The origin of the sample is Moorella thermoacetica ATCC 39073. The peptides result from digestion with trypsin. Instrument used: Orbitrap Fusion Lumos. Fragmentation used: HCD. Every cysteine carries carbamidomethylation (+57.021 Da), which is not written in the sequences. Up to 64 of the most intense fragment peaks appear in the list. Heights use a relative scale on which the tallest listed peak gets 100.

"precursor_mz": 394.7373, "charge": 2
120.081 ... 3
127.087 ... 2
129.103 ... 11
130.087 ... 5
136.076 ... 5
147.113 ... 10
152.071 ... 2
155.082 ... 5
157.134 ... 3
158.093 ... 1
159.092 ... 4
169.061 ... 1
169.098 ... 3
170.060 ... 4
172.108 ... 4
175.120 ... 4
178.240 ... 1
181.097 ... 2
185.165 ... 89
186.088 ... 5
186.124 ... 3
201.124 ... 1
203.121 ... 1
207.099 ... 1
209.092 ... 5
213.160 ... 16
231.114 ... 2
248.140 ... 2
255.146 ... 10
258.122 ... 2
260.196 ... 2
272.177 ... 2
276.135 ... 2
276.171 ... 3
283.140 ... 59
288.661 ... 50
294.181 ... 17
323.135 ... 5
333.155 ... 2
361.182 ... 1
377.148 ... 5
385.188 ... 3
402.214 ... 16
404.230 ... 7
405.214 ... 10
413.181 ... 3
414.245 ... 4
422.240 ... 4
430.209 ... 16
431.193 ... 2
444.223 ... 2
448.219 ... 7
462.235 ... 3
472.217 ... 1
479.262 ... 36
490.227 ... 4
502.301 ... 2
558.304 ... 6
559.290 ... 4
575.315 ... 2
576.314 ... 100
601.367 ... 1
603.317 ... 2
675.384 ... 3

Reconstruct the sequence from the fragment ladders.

Precursor record: m/z 394.7373 | charge 2+ | neutral mass 787.460 Da.

In the y series, reading runs from the C-terminus and begins at water plus a proton (19.018):
y1 147.113: +128.095 = K
y2 294.181: +147.068 = F
y3 422.240: +128.059 = Q
y4 479.262: +57.022 = G
y5 576.314: +97.052 = P
y6 675.384: +99.070 = V
Last y ion to whole peptide (MH+): 113.08 = L/I

Peptide: IVPGQFK | calculated mass: 787.459 Da. The ladders do not distinguish L from I.

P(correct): 0.99
Peaks accounted for:
576.314 → y5
185.165 → a2
283.140 → int. PGQ
288.661 → y5^2
479.262 → y4
294.181 → y2
213.160 → b2
430.209 → int. PGQF
129.103 → y1-18
405.214 → y3-17
147.113 → y1
404.230 → y3-18
186.088 → int. GQ
130.087 → y1-17
155.082 → int. PG
422.240 → y3
559.290 → y5-17
276.171 → y2-18
120.081 → imm. F
462.235 → y4-17
675.384 → y6
333.155 → int. GQF
127.087 → int. PG-28
276.135 → int. QF
248.140 → int. QF-28
158.093 → int. GQ-28